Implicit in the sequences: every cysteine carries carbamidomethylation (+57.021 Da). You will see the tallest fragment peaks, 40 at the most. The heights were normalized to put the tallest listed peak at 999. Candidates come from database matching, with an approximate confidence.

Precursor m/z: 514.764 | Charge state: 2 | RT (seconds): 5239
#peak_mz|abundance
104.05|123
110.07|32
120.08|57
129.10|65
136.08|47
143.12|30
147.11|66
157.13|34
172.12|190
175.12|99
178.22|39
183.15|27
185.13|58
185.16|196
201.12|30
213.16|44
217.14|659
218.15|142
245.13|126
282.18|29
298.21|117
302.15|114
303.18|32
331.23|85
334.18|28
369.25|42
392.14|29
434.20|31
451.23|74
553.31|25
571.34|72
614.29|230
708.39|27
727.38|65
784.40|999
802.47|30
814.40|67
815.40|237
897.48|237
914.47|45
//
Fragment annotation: y6 784.40, a2 217.14, y7 897.48, y4 614.29, b2 245.13, immonium M 104.05, b3 302.15, y1 175.12, y3 451.23, y5 727.38, immonium F 120.08, immonium Y 136.08, y3-NH3 434.20, int. GLY 334.18
Suggested sequence: MLGLYFER, probability 99%
Mods: none; Calculated mass: 1027.5161 Da; Intensity explained: 62%; Bond coverage: 6 of 7; Protein: Monocarboxylate transporter 3 (SLC16A8, O95907); Position in protein: 133-140; Taxon: Homo sapiens; Termini: one end was not made by the enzyme; Residues the ladder does not order: F6-E7

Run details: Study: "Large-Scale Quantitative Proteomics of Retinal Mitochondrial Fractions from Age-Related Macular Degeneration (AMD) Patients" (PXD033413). Species sampled: Homo sapiens. Recorded for this sample: material: retinal pigment epithelium, organelle-enriched fraction; clinical group: early AMD (Minnesota Grading System stage 2). Protein digestion was performed with trypsin. Instrument = Orbitrap Fusion Lumos.